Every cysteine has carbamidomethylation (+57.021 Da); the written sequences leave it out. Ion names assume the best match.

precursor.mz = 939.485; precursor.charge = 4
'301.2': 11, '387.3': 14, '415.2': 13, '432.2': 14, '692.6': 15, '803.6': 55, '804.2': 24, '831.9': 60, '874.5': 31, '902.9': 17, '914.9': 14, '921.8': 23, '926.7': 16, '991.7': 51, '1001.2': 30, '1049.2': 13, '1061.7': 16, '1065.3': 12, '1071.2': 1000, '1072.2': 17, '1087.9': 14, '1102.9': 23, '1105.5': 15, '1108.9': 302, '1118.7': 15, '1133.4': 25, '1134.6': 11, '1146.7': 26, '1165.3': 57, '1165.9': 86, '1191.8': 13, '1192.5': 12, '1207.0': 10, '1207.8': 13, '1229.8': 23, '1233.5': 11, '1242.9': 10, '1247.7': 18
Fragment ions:
991.7 y18++
1001.2 y27+++
1071.2 y29+++ +PI
1108.9 y30+++ +I
1146.7 y31+++ +I
1229.8 y11-H2O
Call: FNGIIPISQLSTHHIDSPSEVVK[Label:13C(6)15N(2)]EGDEVEAYVTK[Label:13C(6)15N(2)] (fairly confident)
Modifications: a heavy SILAC label on K23 and a heavy SILAC label on K34 | Elemental formula: C154[13C]12H260N38[15N]4O56 | Calculated mass: 3753.9072 Da | Intensity explained: 67% | Protein: Small ribosomal subunit protein bS1 (rpsA, Q99U14) | Taxon: Staphylococcus aureus | Observed mass: 3753.911 Da

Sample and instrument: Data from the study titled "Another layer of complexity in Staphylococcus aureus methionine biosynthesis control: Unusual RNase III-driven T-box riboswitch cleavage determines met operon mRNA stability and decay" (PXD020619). Species: Staphylococcus aureus subsp. aureus str. Newman. Proteins were proteolysed with trypsin. Fragmentation | CID. Low-resolution MS/MS; allow 0.5 m/z on fragment masses.